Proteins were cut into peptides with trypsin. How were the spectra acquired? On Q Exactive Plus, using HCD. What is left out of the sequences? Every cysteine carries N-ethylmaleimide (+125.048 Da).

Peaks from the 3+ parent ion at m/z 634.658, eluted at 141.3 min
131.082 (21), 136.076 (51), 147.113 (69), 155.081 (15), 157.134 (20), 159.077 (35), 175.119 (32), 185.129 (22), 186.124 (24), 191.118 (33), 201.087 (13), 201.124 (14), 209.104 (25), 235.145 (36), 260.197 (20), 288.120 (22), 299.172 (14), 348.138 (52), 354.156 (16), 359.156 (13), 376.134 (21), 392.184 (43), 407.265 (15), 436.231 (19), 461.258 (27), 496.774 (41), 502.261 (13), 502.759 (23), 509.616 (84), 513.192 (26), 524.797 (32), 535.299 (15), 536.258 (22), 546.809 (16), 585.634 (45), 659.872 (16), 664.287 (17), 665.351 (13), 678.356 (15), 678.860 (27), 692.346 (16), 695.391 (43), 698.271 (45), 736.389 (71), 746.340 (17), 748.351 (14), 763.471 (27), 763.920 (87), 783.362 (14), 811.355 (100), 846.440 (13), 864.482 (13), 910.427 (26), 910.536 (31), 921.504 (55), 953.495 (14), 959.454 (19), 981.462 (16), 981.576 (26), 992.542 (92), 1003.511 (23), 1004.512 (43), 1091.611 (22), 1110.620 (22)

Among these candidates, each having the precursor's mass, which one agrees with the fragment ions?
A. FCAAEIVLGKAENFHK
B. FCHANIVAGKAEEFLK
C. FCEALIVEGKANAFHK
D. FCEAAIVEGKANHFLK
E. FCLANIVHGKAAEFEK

Answer: B, FCHANIVAGKAEEFLK.

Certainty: secure
Explained peaks:
811.355 → b6
992.542 → y9
763.920 → y14²⁺
509.616 → y14³⁺
736.389 → y6
147.113 → y1
921.504 → y8
348.138 → a2
698.271 → b5
585.634 → y15³⁺
695.391 → y13²⁺
496.774 → y9²⁺
461.258 → y8²⁺
910.427 → b7
513.192 → b3
209.104 → int(HA)
186.124 → int(GK)
1091.611 → y10
376.134 → b2
260.197 → y2
436.231 → int(HANI)
659.872 → y12²⁺
981.462 → b8
407.265 → y3
783.362 → a6
299.172 → int(ANI)
748.351 → b13²⁺
864.482 → y7
665.351 → y5
201.087 → int(AE)
Probable second peptide in the scan: SAEAFLEFVKK (2+), giving b2 159.077, b3 288.120, b4 359.156, y6 763.471, y7 910.536, y8 981.576, y9 1110.620